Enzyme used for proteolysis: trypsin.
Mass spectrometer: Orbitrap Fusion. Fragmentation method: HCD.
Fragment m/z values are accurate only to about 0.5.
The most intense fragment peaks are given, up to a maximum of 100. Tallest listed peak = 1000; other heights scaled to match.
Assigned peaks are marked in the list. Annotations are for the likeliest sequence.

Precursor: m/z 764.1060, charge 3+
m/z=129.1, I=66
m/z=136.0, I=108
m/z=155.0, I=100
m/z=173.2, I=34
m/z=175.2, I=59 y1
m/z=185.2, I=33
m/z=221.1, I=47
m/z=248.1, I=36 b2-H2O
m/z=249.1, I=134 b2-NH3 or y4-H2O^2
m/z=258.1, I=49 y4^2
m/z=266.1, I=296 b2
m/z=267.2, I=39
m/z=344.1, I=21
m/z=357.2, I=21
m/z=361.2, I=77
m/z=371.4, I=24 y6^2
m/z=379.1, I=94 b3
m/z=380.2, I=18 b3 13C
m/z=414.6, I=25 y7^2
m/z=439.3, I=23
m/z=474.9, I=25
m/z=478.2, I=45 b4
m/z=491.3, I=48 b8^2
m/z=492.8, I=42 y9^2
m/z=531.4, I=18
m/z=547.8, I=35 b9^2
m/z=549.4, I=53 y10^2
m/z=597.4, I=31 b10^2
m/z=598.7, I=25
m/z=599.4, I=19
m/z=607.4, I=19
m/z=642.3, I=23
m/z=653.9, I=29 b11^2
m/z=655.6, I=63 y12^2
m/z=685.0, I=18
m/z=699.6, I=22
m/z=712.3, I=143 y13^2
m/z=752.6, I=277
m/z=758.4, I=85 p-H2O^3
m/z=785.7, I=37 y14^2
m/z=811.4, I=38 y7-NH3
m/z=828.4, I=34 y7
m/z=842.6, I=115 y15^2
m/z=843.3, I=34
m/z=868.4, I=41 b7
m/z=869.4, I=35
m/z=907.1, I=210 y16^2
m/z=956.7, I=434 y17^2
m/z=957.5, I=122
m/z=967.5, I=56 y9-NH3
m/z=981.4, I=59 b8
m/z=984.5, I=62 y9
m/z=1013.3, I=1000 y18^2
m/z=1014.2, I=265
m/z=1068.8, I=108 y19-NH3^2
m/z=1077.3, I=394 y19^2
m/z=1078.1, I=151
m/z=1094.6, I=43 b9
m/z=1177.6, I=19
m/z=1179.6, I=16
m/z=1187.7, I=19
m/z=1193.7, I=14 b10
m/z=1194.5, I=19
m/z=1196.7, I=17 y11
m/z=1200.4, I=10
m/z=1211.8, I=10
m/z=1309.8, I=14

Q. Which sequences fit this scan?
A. HQIVENFLLVLGVSPEIARR
Certainty: very strong, 99%

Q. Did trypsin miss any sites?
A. No cut occurred after R19, so the count is 1.

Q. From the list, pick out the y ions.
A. y1, y4, y6, y7, y9, y10, y11, y12, y13, y14, y15, y16, y17, y18 and y19.